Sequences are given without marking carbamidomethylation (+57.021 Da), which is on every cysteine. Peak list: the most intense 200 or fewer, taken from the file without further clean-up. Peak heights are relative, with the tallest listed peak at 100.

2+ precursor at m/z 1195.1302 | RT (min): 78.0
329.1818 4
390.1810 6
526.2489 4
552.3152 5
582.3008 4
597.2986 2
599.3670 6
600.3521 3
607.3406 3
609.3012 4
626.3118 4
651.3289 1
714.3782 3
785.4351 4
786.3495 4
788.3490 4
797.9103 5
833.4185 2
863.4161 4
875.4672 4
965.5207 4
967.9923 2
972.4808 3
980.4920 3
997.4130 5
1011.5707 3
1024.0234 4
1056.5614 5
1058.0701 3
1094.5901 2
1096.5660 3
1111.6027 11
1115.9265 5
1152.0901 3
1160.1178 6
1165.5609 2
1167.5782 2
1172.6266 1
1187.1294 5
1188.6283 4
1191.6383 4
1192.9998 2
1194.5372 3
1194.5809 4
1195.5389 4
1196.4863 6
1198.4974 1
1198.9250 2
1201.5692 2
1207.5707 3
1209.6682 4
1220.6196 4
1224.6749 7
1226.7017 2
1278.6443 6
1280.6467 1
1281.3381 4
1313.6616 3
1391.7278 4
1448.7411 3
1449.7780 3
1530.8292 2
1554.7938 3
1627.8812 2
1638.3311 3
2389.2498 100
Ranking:
1. LASAVSNAGGLGLIGAGSMYPDVLR - fairly high
Mods: none | Calculated monoisotopic mass: 2388.2471 Da | Matched intensity: 45% | Bond coverage: 7 of 24 | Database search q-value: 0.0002 | Order not fixed by the main ion series: L1-A4, V5-A8, G9-L11, G15-G17, S18-R25
Fragment ions:
980.4920	y8
1165.5609	y11
1278.6443	y12
1391.7278	y13
1448.7411	y14
1024.0234	y21++
714.3782	b8
1111.6027	b13
1224.6749	b14
626.3118	b7-NH3
1094.5901	b13-NH3
2389.2498	prec

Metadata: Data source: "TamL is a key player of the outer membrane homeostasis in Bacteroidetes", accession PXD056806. Organism(s): Flavobacterium johnsoniae. Sample conditions: medium: CYE medium. For digestion, trypsin was used. Mass spectrometer: timsTOF Pro.